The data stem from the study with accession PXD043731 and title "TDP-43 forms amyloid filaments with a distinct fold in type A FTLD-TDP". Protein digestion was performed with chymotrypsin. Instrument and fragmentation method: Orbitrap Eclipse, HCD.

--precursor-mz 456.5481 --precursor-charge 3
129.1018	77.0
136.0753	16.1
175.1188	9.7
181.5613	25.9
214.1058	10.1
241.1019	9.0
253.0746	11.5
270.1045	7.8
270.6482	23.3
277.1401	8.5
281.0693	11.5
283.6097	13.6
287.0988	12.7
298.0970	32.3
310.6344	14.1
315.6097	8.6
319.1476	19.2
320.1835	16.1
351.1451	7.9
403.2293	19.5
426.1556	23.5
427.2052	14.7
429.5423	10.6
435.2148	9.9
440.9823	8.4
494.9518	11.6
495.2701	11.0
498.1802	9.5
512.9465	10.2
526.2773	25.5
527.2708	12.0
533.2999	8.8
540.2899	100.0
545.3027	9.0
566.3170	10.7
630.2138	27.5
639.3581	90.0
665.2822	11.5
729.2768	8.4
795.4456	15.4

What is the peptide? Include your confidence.
C(cam)HQM(ox)GVVHRDL
Reliability: 99%

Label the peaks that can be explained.
a2 270.1045; y4^2 270.6482; b4^2 287.0988; b2 298.0970; b5^2 315.6097; y5^2 320.1835; y3 403.2293; b3 426.1556; prec-CH4SO^3 435.2148; y4 540.2899; b5 630.2138; y5 639.3581; b6-CH4SO 665.2822; b6 729.2768; y7 795.4456